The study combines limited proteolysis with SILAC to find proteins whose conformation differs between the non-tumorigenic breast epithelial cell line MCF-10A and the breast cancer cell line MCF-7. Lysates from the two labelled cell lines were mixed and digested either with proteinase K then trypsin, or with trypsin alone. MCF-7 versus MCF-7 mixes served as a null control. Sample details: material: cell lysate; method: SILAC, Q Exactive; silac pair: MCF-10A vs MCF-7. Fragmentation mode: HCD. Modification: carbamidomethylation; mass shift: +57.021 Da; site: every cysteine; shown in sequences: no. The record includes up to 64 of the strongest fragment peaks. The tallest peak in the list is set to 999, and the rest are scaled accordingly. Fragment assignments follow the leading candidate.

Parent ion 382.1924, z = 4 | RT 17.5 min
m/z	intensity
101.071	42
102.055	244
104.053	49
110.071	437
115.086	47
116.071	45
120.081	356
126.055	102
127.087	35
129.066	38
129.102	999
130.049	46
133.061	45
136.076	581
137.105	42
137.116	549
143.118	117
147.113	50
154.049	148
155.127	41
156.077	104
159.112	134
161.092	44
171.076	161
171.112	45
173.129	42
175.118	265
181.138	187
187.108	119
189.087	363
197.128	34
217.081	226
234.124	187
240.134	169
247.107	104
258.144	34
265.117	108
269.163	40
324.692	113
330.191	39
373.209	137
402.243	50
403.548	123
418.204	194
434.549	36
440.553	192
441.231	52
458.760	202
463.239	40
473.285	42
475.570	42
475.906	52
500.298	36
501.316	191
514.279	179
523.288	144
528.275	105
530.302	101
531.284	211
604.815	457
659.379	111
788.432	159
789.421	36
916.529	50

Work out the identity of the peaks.
102.06 = imm(E) | 136.08 = imm(Y) | 161.09 = a2 | 171.08 = b2-H2O | 175.12 = y1 | 189.09 = b2 | 330.19 = y5++ | 403.55 = y9+++ | 418.20 = y3 | 458.76 = y7++ | 475.57 = y11+++ | 475.91 = y11+++ isotope | 514.28 = y8-H2O++ | 523.29 = y8++ | 531.28 = y4 | 604.82 = y9++ | 659.38 = y5 | 788.43 = y6 | 916.53 = y7

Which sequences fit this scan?
TSEYEKEKLNER (firm)

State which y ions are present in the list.
y1, y3, y4, y5, y6, y7, y8, y9 and y11.